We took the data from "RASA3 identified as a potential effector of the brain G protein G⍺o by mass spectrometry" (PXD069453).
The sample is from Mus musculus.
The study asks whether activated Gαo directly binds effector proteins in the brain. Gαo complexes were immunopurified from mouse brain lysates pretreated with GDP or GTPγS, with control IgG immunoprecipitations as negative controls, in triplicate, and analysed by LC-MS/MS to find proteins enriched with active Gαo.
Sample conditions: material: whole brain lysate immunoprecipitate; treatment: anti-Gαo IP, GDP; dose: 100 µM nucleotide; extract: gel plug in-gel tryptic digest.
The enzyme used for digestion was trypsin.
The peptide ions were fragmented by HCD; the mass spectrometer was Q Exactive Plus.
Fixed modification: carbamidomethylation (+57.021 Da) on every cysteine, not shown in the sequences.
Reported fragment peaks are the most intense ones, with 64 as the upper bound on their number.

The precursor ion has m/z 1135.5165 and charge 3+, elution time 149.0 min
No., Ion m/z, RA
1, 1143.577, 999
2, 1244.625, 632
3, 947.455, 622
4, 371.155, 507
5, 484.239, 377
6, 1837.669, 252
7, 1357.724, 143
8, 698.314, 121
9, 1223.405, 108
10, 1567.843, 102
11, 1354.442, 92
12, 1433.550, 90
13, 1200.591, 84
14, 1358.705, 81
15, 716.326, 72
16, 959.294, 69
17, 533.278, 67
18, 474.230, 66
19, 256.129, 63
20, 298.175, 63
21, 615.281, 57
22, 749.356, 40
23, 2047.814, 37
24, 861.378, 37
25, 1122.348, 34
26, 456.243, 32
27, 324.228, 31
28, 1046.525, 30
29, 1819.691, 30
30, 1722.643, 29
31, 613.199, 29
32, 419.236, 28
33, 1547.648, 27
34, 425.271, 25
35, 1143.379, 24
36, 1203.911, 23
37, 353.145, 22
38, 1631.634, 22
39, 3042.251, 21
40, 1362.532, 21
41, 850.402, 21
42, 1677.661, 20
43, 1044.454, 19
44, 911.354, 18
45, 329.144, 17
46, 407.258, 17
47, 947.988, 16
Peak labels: 419.236 = y3 +PFR; 533.278 = y4 +N; 749.356 = y6 +SE; 850.402 = y7 +T; 947.455 = y8 +P; 474.230 = y8++; 1046.525 = y9 +V; 1143.577 = y10 +P; 1244.625 = y11 +T; 1567.843 = y14 +PLI; 256.129 = b3 +[+42.0106]-AAA; 371.155 = b4 +D; 484.239 = b5 +L; 615.281 = b6 +M; 716.326 = b7 +T; 1362.532 = b12; 1722.643 = b15 +ACE; 1837.669 = b16 +D; 2047.814 = b18 +PL; 353.145 = b4-H2O; 698.314 = b7-H2O; 861.378 = b8-H2O; 456.243 = a5; 298.175 = int(TPV); 324.228 = int(PLI)
Sequence: [+42.0106]-AAADLMTYCDAHACEDPLITPVPTSENPFR, fairly confident
Mods: acetylation on the N-terminus | Formula: C146H222N38O50S3 | Intensity explained: 81% | Bond coverage: 17 of 29 | From protein: Guanine nucleotide-binding protein G(I)/G(S)/G(O) subunit gamma-3 (Gng3, P63216) | Taxon: Mus musculus | Observed mass: 3403.528 Da